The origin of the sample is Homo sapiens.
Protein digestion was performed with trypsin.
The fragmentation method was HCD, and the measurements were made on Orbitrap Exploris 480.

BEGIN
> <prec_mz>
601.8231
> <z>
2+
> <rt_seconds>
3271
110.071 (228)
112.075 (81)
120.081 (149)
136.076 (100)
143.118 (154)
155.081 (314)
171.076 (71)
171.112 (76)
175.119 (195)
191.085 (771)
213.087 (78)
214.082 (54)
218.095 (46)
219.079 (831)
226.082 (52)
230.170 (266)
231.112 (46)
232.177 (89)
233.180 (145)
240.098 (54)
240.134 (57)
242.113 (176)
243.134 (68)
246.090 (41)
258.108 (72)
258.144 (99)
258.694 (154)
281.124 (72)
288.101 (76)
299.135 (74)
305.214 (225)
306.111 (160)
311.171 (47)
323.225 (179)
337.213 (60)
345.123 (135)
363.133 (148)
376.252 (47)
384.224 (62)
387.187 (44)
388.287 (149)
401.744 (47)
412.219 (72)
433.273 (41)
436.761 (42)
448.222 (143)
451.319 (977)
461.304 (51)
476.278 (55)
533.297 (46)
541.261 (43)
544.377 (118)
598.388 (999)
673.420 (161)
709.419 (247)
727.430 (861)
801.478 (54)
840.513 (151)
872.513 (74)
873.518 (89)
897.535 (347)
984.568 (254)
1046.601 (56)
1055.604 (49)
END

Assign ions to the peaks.
- 451.319: y1 +K[TMTpro]
- 598.388: y2 +F
- 727.430: y3 +E
- 840.513: y4 +L
- 897.535: y5 +G
- 984.568: y6 +S
- 1055.604: y7 +A
- 219.079: b2 +M[Oxidation]A
- 306.111: b3 +S
- 363.133: b4 +G
- 709.419: y3-H2O
- 155.081: b2-CH4SO
- 242.113: b3-CH4SO
- 288.101: b3-H2O
- 299.135: b4-CH4SO
- 345.123: b4-H2O
- 412.219: b5-CH4SO
- 541.261: b6-CH4SO
- 191.085: a2
- 143.118: internal GL-CO
- 171.112: internal GL
- 240.134: internal SGL-H2O
- 243.134: internal LE
- 258.144: internal SGL
- 387.187: internal SGLE
- 120.081: F immonium
- 305.214: cleaved tag

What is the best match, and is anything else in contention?
M[Oxidation]ASGLEFK[TMTpro]
Certainty: confident

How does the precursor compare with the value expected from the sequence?
Error in ppm: -1.7 (calculated m/z 601.8242).